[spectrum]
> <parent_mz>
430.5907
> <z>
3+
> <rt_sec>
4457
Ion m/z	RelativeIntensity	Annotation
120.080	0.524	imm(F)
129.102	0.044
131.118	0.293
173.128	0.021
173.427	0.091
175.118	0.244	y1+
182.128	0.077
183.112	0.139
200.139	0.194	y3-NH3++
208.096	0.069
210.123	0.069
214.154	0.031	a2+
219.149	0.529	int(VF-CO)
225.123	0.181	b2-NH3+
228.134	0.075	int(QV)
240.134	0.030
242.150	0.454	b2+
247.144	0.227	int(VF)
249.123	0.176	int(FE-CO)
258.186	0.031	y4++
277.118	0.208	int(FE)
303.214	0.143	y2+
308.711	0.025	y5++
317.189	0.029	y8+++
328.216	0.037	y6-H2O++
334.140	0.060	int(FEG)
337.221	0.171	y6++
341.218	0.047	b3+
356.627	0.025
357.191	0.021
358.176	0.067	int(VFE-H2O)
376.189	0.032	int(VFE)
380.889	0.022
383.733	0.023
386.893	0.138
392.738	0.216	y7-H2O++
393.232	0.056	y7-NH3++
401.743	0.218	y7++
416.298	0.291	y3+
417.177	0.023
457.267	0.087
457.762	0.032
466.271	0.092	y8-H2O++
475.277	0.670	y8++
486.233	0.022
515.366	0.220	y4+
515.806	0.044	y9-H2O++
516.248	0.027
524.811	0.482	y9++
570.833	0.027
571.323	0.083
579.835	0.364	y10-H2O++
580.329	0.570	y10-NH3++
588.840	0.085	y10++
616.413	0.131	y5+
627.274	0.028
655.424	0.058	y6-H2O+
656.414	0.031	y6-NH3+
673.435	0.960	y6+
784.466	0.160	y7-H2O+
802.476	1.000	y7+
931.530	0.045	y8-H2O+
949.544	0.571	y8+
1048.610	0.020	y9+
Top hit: IQVFEGTVIKR
Est. probability: 0.99
Precursor error: -0.0 ppm; Bond coverage: 10 of 10; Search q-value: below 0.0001; From protein: Large ribosomal subunit protein bL19 (rplS, C0D0S0); Precursor neutral mass: 1288.750 Da; Order not fixed by the main ion series: none

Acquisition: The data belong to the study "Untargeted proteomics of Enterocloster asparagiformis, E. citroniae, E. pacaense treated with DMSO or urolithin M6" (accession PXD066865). The sample: material: cell lysate; treatment: vehicle (DMSO); time: 4 h. For digestion, trypsin was used. Acquired on Orbitrap Fusion.